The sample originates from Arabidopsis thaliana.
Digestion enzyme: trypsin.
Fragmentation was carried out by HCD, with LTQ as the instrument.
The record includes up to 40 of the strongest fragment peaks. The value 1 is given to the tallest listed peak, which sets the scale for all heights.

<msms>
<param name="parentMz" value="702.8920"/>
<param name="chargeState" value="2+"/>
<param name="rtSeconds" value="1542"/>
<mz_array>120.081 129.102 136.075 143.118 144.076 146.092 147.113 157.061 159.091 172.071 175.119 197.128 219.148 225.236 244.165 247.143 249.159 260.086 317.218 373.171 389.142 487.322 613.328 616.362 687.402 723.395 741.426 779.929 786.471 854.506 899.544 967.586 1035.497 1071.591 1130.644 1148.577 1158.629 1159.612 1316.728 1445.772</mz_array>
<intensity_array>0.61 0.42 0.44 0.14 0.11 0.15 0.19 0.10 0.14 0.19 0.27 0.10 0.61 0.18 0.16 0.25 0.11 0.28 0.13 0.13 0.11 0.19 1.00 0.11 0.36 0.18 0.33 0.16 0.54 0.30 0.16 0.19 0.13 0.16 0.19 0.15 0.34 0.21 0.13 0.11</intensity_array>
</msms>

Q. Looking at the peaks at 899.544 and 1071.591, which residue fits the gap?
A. The observed gap, 172.047, agrees with the residue mass of aspartate (D) with carbamidomethylation, 172.048.

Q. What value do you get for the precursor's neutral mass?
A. That works out to 1403.769 Da: (m/z − 1.00728) × 2.

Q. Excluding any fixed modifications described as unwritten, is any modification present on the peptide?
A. Yes; carbamidomethylation on D4.

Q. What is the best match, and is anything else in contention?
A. VFSD[Carbamidomethyl]IVAEGLGIK (prob. 0.90)

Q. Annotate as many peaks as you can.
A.
- 120.081: Imm-F
- 129.102: y1-H2O
- 147.113: y1
- 219.148: a2
- 247.143: b2
- 317.218: y3
- 373.171: internal SD[Carbamidomethyl]I
- 487.322: y5
- 616.362: y6
- 687.402: y7
- 786.471: y8
- 899.544: y9
- 1071.591: y10
- 1158.629: y11

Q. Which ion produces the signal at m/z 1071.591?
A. The peak at m/z 1071.591 is the ion y10, which here means the last 10 residues (DIVAEGLGIK), charge 1+.